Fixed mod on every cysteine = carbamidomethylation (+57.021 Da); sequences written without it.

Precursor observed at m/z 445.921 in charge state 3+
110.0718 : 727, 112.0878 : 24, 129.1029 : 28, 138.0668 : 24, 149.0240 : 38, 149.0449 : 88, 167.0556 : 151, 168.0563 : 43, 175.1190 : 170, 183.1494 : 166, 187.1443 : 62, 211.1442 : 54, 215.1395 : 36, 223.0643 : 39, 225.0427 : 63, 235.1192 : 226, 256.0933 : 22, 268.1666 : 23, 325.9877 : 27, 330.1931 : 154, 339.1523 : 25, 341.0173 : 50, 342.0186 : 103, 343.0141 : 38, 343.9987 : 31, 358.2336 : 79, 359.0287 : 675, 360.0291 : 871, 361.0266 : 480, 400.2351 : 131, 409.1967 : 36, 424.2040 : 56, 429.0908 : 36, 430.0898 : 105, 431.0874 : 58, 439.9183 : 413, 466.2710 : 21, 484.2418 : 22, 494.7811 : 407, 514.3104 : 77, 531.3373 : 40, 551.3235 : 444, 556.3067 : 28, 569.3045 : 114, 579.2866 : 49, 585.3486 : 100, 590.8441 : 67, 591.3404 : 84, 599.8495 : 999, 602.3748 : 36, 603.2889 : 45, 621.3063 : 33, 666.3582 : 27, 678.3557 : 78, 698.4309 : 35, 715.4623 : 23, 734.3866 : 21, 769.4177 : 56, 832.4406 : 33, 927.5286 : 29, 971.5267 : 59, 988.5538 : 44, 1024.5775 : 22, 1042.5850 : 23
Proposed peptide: HPLGSELASIRR
Estimated confidence: 99%
Calculated monoisotopic mass: 1334.7419 Da | Intensity explained: 56% | Backbone bonds with an ion: 8 of 11
Annotated peaks:
- y1, 175.12
- y4, 531.34
- y5, 602.37
- y6, 715.46
- y6^2, 358.23
- y8^2, 466.27
- y9, 988.55
- y9^2, 494.78
- y10^2, 551.32
- y11^2, 599.85
- y11^3, 400.24
- b2, 235.12
- b6, 621.31
- b7, 734.39
- y4-17, 514.31
- y5-17, 585.35
- y6-17, 698.43
- y9-17, 971.53
- y11-18^2, 590.84
- y11-17^2, 591.34
- b3-18, 330.19
- b6-18, 603.29
- precursor-18^3, 439.92
- internal PL-28, 183.15
- internal PL, 211.14
- internal PLG, 268.17
- internal PLGSE, 484.24
- imm H, 110.07
- imm R-17, 112.09

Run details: The biological source of the sample is Homo sapiens. Note that fragmentation was by HCD.